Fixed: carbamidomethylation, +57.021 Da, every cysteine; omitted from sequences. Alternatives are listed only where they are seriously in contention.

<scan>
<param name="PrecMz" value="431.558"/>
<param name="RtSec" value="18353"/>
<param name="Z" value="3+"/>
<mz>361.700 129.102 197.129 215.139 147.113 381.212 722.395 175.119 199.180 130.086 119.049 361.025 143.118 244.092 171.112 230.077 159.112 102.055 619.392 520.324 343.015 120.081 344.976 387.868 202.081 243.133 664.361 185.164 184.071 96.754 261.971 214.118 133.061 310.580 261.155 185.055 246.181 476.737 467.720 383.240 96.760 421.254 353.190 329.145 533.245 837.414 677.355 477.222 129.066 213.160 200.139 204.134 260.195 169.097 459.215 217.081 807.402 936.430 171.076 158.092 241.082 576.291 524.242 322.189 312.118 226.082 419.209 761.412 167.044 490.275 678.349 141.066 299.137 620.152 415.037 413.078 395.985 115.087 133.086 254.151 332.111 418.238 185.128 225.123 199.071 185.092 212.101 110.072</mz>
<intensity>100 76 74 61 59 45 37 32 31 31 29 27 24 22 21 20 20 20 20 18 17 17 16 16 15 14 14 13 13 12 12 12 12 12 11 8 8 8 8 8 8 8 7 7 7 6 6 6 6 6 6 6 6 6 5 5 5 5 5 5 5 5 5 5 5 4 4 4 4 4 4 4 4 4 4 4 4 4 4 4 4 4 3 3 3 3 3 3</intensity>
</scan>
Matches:
* ELVNDPNQHVK (prob. 99%)
Explained intensity: 38%
Bonds covered: 6 of 10
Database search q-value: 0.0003
Peak assignments:
ion	m/z
a1	102.055
imm(H)	110.072
y1-H2O	129.102
y1-NH3	130.086
y1	147.113
a2	215.139
b2-H2O	225.123
b2	243.133
y2	246.181
int(VND)	329.145
y6-NH3²⁺	353.190
y6²⁺	361.700
y3	383.240
y7²⁺	419.209
y8-NH3²⁺	467.720
int(PNQH)	477.222
b9²⁺	524.242
int(PNQHV)	576.291
y6	722.395
y7	837.414

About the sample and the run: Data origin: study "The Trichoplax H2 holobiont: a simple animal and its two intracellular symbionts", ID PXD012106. The sample was taken from Trichoplax sp. H2. The sample: material: whole animals. The protein sample was treated with trypsin for digestion. Run on Q Exactive, fragmented with HCD.